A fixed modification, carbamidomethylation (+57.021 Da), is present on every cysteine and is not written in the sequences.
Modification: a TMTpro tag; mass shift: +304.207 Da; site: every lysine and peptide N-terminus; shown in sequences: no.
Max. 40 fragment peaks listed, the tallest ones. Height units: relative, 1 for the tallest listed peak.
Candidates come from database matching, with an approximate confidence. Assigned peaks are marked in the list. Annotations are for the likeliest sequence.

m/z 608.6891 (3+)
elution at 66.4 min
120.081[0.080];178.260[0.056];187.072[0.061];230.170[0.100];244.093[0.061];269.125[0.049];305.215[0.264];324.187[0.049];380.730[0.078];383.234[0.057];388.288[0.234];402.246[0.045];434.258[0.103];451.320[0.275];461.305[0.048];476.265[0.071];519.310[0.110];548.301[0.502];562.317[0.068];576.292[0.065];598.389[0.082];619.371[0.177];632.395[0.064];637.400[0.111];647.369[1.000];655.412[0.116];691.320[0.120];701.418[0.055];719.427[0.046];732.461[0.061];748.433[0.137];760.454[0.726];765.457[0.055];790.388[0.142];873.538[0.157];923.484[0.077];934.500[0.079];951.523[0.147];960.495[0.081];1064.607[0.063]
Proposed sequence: unknown

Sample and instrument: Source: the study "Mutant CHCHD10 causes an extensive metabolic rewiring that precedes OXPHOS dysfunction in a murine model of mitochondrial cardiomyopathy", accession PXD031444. The specimen is from Mus musculus. Recorded for this sample: material: heart. The protease used was trypsin. Mass spectrometer Orbitrap Fusion Lumos, fragmentation HCD.